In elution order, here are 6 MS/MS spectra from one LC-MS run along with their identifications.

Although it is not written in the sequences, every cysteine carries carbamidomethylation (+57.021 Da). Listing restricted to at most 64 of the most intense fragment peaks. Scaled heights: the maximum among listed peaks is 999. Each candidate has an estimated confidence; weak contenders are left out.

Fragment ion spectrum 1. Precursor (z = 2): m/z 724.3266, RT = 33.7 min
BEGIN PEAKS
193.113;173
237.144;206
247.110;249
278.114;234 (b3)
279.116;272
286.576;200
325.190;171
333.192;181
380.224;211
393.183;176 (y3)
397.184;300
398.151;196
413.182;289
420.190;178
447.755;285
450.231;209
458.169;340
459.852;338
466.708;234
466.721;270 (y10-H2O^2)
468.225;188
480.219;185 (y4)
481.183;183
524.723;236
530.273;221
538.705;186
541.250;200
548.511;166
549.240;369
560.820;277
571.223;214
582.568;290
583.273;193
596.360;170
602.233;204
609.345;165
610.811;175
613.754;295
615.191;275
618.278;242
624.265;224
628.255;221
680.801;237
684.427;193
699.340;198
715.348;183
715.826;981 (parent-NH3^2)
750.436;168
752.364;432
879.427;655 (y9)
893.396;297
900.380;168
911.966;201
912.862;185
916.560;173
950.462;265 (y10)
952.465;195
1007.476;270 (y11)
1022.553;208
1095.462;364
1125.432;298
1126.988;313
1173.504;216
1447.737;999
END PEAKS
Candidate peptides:
1) GYGYGAGAGTLSMDK (confidence 0.90)
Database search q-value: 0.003

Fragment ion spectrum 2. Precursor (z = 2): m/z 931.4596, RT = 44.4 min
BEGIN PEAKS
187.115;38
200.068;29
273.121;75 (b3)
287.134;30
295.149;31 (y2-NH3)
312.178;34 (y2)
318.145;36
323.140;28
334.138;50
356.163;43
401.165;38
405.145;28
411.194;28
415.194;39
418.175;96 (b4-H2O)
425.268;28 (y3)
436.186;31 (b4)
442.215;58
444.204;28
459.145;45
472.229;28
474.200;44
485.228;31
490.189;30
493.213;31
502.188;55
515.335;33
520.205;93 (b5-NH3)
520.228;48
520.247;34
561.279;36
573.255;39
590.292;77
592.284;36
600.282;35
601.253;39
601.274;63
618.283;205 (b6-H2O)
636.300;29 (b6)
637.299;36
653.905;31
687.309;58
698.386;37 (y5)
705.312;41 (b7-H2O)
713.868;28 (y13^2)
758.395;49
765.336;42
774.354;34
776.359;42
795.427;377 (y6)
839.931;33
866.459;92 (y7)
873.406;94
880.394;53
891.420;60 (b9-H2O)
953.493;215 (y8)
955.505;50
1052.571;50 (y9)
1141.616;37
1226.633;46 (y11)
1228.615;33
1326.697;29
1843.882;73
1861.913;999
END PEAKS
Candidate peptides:
1) ANSYTVSSVSAPSWLHR (confidence 0.99)
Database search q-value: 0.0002

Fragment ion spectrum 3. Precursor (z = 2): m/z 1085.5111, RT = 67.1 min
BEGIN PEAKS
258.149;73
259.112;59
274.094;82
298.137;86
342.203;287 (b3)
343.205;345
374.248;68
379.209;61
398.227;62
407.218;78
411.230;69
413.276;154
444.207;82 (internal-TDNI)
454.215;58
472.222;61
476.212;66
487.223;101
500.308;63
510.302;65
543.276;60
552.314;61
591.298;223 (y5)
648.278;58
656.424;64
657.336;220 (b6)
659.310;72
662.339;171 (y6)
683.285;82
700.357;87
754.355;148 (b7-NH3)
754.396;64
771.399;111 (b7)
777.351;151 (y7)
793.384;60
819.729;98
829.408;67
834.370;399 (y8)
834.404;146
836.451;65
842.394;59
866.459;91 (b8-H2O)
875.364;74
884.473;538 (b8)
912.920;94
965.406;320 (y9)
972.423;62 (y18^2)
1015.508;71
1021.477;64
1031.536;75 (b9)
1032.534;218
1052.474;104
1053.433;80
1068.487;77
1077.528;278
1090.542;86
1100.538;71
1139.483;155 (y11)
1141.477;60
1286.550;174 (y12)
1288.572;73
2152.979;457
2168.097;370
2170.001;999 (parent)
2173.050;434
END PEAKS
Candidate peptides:
1) ILDVTDNIFSSMGDAGEMVR (confidence 0.99)
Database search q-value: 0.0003

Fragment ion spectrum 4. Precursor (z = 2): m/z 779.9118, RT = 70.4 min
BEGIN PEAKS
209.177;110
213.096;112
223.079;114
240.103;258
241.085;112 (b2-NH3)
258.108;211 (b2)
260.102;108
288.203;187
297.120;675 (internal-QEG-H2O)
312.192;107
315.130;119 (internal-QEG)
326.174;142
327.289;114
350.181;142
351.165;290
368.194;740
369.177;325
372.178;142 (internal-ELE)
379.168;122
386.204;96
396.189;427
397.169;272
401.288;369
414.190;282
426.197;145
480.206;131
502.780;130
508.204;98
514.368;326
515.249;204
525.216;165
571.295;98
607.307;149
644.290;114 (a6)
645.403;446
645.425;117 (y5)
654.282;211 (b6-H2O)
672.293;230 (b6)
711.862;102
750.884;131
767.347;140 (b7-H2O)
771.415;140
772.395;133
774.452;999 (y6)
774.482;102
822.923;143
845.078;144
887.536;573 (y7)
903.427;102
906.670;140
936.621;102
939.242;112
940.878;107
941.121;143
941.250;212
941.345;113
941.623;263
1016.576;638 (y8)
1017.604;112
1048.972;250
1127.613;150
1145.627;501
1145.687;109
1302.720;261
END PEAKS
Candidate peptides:
1) [Acetyl]-SQEGVELEKSVRR (confidence 0.90)
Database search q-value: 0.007

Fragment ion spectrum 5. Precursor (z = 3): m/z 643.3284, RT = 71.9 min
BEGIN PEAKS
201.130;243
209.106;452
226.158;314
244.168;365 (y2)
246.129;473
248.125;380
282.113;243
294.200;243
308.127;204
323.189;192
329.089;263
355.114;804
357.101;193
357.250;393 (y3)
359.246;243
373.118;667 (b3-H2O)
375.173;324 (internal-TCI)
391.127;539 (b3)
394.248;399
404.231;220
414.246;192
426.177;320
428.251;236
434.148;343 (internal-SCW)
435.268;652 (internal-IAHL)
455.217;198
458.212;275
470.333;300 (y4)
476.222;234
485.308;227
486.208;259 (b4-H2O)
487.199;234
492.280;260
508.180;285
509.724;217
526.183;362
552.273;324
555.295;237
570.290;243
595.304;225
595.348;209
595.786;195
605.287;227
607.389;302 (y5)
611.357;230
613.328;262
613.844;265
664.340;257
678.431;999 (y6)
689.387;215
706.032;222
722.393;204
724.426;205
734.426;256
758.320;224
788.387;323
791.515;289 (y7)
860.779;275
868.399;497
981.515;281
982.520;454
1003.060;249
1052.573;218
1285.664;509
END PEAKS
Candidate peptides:
1) ETCITVSCWIAHLIPK (confidence 0.90)
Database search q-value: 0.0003

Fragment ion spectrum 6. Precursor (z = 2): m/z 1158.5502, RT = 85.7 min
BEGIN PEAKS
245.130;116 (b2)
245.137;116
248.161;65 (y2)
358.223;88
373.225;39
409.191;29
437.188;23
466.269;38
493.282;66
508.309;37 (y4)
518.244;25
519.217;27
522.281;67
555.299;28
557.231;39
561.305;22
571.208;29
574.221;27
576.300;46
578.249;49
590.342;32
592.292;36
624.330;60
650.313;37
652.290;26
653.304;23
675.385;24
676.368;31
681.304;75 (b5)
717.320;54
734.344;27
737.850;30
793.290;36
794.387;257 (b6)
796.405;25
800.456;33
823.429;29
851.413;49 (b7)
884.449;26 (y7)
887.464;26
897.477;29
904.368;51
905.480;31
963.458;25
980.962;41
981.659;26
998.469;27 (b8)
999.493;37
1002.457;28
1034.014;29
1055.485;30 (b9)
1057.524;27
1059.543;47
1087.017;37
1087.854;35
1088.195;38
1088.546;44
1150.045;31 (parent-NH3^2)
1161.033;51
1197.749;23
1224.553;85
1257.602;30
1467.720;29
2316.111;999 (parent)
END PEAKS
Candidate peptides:
1) FPLYCLGFGYDVNFDFLTK (confidence 0.98)
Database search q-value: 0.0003

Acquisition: Sample conditions: extract: PBS wash with protease inhibitors. The sample was digested using trypsin. The peptides were measured on timsTOF Pro.